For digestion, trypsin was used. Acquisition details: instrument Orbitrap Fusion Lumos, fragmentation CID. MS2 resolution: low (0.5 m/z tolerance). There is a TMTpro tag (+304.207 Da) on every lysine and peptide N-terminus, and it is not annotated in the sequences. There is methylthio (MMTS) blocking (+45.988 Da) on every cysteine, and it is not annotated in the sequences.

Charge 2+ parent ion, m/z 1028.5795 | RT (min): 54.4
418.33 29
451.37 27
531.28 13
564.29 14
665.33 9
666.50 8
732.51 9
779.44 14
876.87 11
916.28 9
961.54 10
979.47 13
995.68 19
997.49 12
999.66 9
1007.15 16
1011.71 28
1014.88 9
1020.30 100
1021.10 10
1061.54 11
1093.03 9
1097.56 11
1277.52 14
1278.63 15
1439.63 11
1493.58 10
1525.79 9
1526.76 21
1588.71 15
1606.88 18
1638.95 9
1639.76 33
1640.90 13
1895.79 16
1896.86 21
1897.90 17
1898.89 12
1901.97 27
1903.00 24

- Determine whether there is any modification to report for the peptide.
  None to report.

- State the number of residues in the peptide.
  Residue count: 13.

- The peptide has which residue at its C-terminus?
  K = lysine.

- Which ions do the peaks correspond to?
  * 451.37 = y(1)
* 564.29 = y(2)
* 665.33 = y(3)
* 779.44 = y(4)
* 995.68 = y(6)
* 1525.79 = y(11)
* 1638.95 = y(12)
* 418.33 = b(1)
* 531.28 = b(2)
* 732.51 = b(4)
* 1061.54 = b(7)
* 1277.52 = b(9)
* 1588.71 = b(12)-NH3

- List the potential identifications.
  ILSNNNTSENTLK
How sure: 0.99
Competing matches: none close

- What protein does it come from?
  Transient receptor potential cation channel subfamily M member 7 (TRPM7, Q96QT4), residues 1461 to 1473.

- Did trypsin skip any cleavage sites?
  There are none.

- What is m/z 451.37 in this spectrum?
  m/z 451.37 is labelled y(1), which refers to the last residue (K), charge 1+.

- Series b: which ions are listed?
  b1, b2, b4, b7 and b9.